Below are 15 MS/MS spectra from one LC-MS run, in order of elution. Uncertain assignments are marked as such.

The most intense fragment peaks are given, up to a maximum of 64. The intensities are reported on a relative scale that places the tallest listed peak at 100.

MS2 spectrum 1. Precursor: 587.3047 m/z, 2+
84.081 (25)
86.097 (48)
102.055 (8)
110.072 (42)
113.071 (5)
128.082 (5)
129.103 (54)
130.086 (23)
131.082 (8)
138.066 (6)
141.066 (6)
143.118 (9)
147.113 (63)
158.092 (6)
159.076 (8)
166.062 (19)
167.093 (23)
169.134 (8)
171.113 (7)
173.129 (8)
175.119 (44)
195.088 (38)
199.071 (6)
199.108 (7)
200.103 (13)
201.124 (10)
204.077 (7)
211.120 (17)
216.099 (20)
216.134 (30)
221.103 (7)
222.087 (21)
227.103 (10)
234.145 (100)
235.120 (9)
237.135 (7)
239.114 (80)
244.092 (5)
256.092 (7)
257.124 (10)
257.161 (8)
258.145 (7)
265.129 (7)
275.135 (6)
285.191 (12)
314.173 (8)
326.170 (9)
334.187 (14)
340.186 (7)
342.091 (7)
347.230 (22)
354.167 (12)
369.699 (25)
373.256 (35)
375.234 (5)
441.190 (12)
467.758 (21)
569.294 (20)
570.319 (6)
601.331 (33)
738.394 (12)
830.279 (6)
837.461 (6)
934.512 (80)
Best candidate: unassigned

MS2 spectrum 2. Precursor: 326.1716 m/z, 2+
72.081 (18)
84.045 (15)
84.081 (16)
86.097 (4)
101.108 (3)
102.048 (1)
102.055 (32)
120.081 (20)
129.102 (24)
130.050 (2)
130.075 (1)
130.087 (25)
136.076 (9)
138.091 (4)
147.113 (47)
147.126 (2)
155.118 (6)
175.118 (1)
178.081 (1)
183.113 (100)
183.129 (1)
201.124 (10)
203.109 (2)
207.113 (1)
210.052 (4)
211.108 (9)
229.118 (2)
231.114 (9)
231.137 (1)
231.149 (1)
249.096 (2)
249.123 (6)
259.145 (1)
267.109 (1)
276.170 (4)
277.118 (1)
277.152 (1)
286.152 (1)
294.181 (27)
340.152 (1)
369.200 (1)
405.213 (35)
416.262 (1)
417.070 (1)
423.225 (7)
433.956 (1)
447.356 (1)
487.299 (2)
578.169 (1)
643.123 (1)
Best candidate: none found

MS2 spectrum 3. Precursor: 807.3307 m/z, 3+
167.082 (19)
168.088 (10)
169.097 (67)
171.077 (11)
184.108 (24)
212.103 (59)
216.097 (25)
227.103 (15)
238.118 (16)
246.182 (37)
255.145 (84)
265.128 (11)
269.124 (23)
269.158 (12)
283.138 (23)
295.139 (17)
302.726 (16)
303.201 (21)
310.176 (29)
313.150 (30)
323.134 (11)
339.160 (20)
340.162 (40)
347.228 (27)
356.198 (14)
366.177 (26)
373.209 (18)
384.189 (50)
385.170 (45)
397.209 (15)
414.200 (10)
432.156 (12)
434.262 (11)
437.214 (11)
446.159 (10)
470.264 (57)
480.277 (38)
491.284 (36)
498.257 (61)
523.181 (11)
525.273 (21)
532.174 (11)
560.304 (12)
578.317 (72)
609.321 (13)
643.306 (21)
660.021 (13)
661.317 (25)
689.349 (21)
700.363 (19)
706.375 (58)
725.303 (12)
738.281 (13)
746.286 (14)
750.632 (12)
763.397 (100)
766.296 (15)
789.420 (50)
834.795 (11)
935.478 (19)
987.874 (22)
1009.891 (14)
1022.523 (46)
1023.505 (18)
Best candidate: unassigned

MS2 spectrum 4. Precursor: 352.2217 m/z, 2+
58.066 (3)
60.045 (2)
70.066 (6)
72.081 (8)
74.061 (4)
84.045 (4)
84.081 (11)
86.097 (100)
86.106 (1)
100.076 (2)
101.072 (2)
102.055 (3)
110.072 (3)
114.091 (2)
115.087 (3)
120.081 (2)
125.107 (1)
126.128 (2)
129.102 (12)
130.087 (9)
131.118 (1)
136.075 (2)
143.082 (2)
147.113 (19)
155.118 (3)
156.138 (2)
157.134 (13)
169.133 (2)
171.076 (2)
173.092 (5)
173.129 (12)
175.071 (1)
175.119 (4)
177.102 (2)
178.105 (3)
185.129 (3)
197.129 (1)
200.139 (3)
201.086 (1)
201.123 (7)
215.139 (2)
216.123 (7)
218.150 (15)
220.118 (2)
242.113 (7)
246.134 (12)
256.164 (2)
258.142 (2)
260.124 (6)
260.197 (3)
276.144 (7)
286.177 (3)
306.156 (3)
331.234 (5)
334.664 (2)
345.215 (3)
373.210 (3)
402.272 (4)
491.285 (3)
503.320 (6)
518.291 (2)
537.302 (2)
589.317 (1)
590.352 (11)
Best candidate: LSTAIAK (confidence 95%)
Theoretical neutral mass: 702.4276 Da
Bonds covered: 6 of 6
Source protein: DNA replication licensing factor MCM3 (mcm-3, Q9XVR7)
Annotation:
60.045: immonium S
74.061: immonium T
84.081: immonium K-NH3
86.097: immonium L/I
129.102: y1-H2O
130.087: y1-NH3
147.113: y1
157.134: int AI-CO
173.092: int TA
173.129: a2
185.129: int AI
200.139: y2-H2O
201.123: b2
218.150: y2
242.113: int STA-H2O
256.164: int AIA
260.124: int STA
286.177: int TAI
331.234: y3
345.215: a4
373.210: b4
402.272: y4
503.320: y5
590.352: y6

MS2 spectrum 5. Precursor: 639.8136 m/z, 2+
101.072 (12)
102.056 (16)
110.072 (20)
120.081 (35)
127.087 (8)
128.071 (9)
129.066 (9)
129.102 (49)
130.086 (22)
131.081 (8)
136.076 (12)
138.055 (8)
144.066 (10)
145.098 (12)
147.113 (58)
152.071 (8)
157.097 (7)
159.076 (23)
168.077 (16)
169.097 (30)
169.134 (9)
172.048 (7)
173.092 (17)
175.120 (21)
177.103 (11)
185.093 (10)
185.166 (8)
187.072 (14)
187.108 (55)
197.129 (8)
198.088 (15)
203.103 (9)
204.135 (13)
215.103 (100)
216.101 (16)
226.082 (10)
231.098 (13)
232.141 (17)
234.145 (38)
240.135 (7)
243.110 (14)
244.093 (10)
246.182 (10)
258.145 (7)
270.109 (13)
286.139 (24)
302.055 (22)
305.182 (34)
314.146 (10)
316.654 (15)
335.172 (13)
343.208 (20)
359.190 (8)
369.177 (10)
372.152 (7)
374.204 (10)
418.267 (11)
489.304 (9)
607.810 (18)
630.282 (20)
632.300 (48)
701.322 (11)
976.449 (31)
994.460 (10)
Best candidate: none found

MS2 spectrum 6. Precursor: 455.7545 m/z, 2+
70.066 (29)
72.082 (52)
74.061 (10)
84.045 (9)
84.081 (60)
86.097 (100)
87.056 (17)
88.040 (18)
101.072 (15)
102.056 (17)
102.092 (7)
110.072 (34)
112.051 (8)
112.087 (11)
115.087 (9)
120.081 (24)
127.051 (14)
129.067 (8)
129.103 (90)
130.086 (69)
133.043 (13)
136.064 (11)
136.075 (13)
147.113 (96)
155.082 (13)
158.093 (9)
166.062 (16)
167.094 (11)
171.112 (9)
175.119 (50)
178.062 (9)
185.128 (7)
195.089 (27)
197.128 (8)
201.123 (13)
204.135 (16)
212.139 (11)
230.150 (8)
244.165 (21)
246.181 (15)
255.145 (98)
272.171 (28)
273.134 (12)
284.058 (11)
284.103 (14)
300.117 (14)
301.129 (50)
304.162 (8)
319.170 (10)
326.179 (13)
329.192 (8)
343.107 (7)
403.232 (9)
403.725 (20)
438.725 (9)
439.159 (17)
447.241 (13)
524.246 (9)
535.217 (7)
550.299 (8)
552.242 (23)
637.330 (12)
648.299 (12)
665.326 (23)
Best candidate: no peptide assigned

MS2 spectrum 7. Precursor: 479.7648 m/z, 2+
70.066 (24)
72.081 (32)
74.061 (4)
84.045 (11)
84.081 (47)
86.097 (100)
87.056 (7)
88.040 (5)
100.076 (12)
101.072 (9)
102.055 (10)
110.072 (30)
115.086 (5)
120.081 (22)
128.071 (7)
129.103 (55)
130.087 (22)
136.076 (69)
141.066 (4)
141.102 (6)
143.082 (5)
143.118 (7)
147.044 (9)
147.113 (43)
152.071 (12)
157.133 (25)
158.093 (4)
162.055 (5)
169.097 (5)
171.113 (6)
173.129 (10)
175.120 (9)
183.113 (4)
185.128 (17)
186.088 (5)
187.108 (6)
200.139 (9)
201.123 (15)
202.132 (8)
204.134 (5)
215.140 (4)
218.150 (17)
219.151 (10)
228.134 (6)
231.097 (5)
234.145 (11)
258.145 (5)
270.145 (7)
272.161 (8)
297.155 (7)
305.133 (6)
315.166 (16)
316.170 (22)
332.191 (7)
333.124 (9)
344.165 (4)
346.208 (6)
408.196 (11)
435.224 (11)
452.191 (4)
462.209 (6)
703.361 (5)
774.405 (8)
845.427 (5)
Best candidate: IAADIEAQK (confidence 85%) or anything else (confidence 15%)
Theoretical neutral mass: 957.5131 Da
Bonds covered: 5 of 8
Source protein: Nipped-B-like protein scc-2 (scc-2, Q95XZ5)
Annotation:
84.045: immonium E-H2O
84.081: immonium K-NH3
86.097: immonium L/I
88.040: immonium D
101.072: immonium Q
102.055: immonium E
129.103: y1-H2O
130.087: y1-NH3
147.113: y1
157.133: a2
185.128: b2
258.145: y2-NH3
346.208: y3
703.361: y6
774.405: y7
845.427: y8

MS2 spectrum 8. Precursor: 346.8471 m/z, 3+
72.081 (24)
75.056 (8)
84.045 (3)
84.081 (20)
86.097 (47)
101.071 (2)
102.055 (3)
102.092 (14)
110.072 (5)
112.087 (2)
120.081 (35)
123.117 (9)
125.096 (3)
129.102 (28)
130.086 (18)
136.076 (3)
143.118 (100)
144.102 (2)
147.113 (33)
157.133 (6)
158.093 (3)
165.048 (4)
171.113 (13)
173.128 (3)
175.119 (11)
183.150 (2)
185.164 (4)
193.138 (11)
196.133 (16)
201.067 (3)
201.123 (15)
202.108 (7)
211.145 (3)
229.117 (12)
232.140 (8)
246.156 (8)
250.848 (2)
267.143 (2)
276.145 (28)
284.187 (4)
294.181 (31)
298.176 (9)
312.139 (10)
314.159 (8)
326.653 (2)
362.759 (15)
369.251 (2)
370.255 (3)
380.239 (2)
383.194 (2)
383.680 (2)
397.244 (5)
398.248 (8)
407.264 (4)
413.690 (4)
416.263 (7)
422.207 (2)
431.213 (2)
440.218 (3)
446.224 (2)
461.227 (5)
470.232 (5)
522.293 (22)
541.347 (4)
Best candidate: not identified

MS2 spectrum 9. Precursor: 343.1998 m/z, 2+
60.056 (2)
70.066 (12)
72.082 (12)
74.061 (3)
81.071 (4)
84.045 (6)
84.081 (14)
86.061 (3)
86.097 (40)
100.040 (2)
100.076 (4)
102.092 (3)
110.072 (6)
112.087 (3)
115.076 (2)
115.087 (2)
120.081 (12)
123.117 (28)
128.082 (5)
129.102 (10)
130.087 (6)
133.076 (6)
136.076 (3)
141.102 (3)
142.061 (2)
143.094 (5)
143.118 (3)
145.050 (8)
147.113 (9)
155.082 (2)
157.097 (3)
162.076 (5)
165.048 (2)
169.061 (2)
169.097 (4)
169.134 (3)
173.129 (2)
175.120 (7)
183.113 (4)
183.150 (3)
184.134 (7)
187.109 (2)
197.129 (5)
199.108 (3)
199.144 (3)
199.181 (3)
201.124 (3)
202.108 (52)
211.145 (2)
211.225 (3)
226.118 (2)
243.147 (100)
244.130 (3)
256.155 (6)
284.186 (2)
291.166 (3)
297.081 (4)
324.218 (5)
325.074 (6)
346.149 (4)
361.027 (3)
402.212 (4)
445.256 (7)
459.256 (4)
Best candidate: unknown

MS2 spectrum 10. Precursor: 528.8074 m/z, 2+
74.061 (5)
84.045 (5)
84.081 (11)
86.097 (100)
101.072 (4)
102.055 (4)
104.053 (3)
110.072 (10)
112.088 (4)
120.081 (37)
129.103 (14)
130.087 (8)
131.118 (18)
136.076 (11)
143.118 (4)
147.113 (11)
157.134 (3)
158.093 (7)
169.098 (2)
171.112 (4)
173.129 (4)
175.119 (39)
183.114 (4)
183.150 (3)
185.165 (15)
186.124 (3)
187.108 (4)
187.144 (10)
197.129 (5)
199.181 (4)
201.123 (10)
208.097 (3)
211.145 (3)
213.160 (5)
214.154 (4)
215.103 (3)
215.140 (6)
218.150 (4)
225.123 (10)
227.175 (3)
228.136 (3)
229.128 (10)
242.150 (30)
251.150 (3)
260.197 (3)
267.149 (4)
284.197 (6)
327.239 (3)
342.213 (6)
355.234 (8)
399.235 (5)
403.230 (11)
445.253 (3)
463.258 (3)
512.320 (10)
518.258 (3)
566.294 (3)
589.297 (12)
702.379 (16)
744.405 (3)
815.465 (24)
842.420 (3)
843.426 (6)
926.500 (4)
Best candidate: LQLLADVER (confidence 95%)
Theoretical neutral mass: 1055.5975 Da
Bonds covered: 6 of 8
Source protein: Spindly-like protein spdl-1 (spdl-1, Q17695)
Annotation:
84.045: immonium E-H2O
86.097: immonium L/I
101.072: immonium Q
102.055: immonium E
112.088: immonium R-NH3
158.093: y1-NH3
175.119: y1
187.108: int DV-CO
199.181: int LL-CO
214.154: a2
215.103: int DV
225.123: b2-NH3
227.175: int LL
242.150: b2
327.239: a3
355.234: b3
403.230: y3
463.258: y8-H2O(2+)
518.258: y4
589.297: y5
702.379: y6
815.465: y7
926.500: y8-NH3

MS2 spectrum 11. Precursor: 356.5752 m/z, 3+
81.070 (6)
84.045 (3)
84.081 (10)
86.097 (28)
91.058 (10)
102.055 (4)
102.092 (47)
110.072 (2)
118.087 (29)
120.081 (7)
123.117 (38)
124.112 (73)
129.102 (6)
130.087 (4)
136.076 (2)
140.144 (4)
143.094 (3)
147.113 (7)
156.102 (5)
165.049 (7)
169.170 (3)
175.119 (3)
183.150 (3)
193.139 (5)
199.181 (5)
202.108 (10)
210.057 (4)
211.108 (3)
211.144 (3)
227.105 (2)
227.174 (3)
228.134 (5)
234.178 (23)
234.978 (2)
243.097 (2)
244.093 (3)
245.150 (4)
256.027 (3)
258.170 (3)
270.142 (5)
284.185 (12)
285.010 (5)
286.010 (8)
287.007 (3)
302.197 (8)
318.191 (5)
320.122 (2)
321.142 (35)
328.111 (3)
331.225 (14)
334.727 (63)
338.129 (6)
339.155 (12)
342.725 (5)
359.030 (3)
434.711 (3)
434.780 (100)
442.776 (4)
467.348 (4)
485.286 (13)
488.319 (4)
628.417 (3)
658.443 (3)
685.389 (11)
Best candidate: unassigned

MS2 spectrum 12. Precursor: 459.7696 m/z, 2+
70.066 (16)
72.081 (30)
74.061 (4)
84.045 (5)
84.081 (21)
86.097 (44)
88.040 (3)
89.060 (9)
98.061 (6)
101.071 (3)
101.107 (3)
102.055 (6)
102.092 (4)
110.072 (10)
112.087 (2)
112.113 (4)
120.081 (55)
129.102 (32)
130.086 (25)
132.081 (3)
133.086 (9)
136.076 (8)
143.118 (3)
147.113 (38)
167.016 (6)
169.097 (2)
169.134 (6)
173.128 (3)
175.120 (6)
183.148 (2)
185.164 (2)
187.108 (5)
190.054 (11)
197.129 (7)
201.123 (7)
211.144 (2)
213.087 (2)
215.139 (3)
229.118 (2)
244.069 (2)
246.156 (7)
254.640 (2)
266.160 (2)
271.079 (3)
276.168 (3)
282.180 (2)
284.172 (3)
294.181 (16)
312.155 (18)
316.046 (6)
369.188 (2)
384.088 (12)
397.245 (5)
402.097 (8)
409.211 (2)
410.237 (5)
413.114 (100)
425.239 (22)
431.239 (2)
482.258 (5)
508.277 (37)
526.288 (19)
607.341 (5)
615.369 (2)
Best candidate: TVLPDVFK (confidence 45%) or anything else (confidence 55%)
Annotation:
70.066: immonium P
72.081: immonium V
74.061: a1
84.081: immonium K-NH3
86.097: immonium L/I
88.040: immonium D
101.107: immonium K
120.081: immonium F
129.102: y1-H2O
130.086: y1-NH3
147.113: y1
173.128: a2
183.148: int LP-CO
201.123: b2
211.144: int LP
213.087: int PD
254.640: y4(2+)
276.168: y2-H2O
294.181: y2
312.155: int PDV
425.239: int VLPD
508.277: y4
526.288: b5
607.341: b6-H2O

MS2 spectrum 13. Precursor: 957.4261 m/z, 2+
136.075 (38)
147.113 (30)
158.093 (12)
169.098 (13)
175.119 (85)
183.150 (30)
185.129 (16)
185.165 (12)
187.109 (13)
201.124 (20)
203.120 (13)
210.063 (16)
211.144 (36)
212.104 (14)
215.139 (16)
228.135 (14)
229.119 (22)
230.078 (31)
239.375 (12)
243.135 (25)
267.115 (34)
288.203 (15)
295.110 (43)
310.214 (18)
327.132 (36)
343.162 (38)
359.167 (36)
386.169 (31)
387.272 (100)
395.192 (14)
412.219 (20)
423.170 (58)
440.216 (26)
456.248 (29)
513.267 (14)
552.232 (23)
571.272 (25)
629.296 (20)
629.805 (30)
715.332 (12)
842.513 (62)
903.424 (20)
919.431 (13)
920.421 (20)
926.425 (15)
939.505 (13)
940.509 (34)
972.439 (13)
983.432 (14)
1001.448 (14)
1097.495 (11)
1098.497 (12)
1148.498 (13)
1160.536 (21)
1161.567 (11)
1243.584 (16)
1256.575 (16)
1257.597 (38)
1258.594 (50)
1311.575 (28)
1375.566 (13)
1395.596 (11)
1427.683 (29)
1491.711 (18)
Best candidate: DNPLVYFGNM[+15.9949]M[+15.9949]SGPPDK (confidence 65%) or anything else (confidence 35%)
Annotation:
136.075: immonium Y
147.113: y1
230.078: b2
327.132: b3
412.219: a4
440.216: b4
456.248: y4
513.267: y5
1311.575: y12-CH4SO
1375.566: y12

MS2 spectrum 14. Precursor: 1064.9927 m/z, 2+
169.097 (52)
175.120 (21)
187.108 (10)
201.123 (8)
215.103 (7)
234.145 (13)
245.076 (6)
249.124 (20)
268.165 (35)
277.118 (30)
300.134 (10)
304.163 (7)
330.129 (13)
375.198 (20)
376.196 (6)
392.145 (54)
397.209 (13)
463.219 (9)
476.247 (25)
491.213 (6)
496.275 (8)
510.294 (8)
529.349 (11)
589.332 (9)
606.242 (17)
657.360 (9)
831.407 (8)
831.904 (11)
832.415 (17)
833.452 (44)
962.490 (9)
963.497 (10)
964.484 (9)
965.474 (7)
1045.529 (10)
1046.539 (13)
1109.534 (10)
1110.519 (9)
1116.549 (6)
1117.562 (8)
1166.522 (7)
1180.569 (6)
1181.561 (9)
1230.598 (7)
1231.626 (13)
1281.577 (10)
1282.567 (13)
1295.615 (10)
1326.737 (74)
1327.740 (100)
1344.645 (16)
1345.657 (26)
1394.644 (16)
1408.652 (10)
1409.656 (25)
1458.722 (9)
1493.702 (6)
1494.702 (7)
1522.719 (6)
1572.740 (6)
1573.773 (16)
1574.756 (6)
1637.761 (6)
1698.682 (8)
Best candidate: not identified

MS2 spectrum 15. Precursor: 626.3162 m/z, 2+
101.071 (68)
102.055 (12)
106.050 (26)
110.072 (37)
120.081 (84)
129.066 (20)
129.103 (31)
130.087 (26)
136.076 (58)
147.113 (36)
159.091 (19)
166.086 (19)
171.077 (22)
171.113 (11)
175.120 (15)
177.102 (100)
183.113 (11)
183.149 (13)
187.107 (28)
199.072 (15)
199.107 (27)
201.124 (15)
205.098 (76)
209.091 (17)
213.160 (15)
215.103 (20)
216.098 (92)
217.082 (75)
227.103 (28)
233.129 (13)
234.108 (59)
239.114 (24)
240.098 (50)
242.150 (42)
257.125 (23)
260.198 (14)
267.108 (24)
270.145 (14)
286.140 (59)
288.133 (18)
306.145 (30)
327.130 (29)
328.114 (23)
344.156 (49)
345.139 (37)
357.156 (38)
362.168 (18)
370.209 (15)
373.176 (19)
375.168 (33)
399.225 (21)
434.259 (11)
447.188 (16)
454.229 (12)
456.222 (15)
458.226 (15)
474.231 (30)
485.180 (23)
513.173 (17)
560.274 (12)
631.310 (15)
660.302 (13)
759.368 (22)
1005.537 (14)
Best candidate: TPGTTFSADNLK (confidence 30%) or anything else (confidence 70%)
Annotation:
120.081: immonium F
129.103: y1-H2O
130.087: y1-NH3
147.113: y1
171.113: a2
199.107: b2
260.198: y2
458.226: b5

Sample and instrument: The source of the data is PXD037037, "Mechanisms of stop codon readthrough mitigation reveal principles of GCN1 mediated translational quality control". Species in the dataset: Caenorhabditis elegans and Homo sapiens. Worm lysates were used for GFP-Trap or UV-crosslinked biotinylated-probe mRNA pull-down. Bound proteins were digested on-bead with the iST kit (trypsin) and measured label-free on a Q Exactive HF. The peptides come from proteins digested with trypsin. The mass spectrometer used was Q Exactive HF, with HCD as the fragmentation method.